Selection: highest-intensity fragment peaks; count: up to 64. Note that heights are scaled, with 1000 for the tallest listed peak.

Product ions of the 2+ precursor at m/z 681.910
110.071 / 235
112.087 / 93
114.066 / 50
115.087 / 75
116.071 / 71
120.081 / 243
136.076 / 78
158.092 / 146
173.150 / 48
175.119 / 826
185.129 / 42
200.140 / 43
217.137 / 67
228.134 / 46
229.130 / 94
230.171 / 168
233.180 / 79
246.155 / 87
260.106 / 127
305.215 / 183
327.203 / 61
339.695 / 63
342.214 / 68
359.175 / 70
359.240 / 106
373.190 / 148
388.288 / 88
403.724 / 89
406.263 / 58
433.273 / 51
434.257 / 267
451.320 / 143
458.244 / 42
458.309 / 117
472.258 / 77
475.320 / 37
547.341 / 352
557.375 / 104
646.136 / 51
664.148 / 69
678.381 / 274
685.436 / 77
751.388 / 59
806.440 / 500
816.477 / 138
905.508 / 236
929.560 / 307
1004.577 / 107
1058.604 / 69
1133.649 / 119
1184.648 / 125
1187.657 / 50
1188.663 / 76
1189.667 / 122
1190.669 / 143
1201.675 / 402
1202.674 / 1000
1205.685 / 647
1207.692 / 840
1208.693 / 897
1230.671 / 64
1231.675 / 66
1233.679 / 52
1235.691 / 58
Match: [+304.2071]-ELMQVVLAR
Confidence: 0.99
Modified residues: a TMTpro tag on the N-terminus | Elemental formula: C54[13C]7H108N14[15N]2O16S | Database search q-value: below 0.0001 | Taxon: Homo sapiens | Observed mass: 1361.805 Da
Peak labels: 112.087 [immonium R-NH3] | 158.092 [y1-NH3+] | 175.119 [y1+] | 229.130 [y2-NH3+] | 246.155 [y2+] | 305.215 [tag ion] | 327.203 [int(QVV)] | 342.214 [y3-NH3+] | 359.175 [int(MQV)] | 359.240 [y3+] | 373.190 [int(LMQ)] | 406.263 [a1+] | 434.257 [b1+] | 458.244 [int(MQVV)] | 458.309 [y4+] | 472.258 [int(LMQV)] | 547.341 [b2+] | 557.375 [y5+] | 678.381 [b3+] | 685.436 [y6+] | 806.440 [b4+] | 816.477 [y7+] | 905.508 [b5+] | 929.560 [y8+] | 1004.577 [b6+]

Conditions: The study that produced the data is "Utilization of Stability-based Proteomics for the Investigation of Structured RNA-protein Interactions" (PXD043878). The specimen is from Homo sapiens. Protein cleavage by trypsin. Fragmentation by HCD; spectra measured on Orbitrap Exploris 480.